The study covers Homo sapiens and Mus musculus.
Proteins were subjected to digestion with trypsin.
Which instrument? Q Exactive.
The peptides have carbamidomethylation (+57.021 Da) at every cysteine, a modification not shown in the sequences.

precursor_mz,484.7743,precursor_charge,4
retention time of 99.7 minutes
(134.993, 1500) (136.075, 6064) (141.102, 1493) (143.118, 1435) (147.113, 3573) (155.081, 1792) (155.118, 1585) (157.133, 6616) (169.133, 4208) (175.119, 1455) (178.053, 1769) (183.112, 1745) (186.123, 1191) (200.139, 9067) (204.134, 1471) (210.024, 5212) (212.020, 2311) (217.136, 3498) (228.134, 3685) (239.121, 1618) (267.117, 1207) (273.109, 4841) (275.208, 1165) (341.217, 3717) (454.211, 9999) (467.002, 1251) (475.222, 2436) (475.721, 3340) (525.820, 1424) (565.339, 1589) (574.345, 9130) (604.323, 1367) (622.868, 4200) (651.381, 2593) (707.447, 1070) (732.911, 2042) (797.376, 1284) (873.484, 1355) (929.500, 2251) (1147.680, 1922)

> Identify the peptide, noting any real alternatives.
NILMYGPPGTGKTLFAKK (99%)

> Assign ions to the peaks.
574.345 y(11)++ | 200.139 a(2) | 136.075 immonium Y | 622.868 y(12)++ | 341.217 b(3) | 228.134 b(2) | 147.113 y(1) | 651.381 y(13)++ | 732.911 y(14)++ | 1147.680 y(11) | 155.081 internal-GP | 565.339 y(11)-H2O++ | 525.820 y(10)++ | 186.123 internal-GK | 275.208 y(2) | 707.447 y(6)

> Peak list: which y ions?
y1, y2, y6, y10, y11, y12, y13 and y14.